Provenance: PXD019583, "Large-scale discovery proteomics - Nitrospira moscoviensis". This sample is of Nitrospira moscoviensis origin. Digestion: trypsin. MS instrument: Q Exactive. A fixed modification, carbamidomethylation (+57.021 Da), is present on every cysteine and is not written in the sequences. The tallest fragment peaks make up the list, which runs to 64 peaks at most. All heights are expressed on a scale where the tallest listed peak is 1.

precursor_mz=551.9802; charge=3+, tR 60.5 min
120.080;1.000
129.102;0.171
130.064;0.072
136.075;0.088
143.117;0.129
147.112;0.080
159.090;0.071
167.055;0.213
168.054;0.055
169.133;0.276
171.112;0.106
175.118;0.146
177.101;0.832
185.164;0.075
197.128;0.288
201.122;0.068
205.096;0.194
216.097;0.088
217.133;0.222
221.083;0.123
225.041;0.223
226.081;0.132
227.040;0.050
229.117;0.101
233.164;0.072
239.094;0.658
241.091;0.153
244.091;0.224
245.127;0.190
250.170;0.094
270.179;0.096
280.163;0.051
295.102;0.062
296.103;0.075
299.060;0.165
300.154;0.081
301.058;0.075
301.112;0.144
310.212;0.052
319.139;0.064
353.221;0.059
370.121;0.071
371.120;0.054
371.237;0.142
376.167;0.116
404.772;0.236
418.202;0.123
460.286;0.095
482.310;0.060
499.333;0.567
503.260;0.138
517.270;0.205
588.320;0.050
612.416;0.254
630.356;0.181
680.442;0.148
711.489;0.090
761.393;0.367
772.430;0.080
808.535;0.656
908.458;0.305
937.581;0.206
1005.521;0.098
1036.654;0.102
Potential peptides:
1. GFNEGLVEPVLPVRK, probability 99%
Modified residues: none
Molecular formula: C76H124N20O21
Theoretical neutral mass: 1652.9250 Da
Precursor error: -3.8 ppm
Explained intensity: 44%
Bond coverage: 9 of 14
Species: Nitrospira moscoviensis
Observed mass: 1652.919 Da
Interpreted peaks:
120.080;1.000 immonium F
129.102;0.171 y1-H2O
130.064;0.072 ?
136.075;0.088 ?
143.117;0.129 ?
147.112;0.080 y1
159.090;0.071 ?
167.055;0.213 ?
168.054;0.055 ?
169.133;0.276 ?
171.112;0.106 ?
175.118;0.146 ?
177.101;0.832 a2
185.164;0.075 ?
197.128;0.288 ?
201.122;0.068 ?
205.096;0.194 b2
216.097;0.088 ?
217.133;0.222 ?
221.083;0.123 ?
225.041;0.223 ?
226.081;0.132 ?
227.040;0.050 ?
229.117;0.101 ?
233.164;0.072 ?
239.094;0.658 ?
241.091;0.153 ?
244.091;0.224 ?
245.127;0.190 ?
250.170;0.094 y4^2
270.179;0.096 internal GLV
280.163;0.051 ?
295.102;0.062 ?
296.103;0.075 ?
299.060;0.165 ?
300.154;0.081 internal EGL
301.058;0.075 ?
301.112;0.144 internal NEG
310.212;0.052 internal PVL
319.139;0.064 b3
353.221;0.059 ?
370.121;0.071 ?
371.120;0.054 ?
371.237;0.142 ?
376.167;0.116 ?
404.772;0.236 y7^2
418.202;0.123 ?
460.286;0.095 y8-H2O^2
482.310;0.060 y4-NH3
499.333;0.567 y4
503.260;0.138 ?
517.270;0.205 ?
588.320;0.050 ?
612.416;0.254 y5
630.356;0.181 ?
680.442;0.148 ?
711.489;0.090 y6
761.393;0.367 ?
772.430;0.080 ?
808.535;0.656 y7
908.458;0.305 ?
937.581;0.206 y8
1005.521;0.098 ?
1036.654;0.102 y9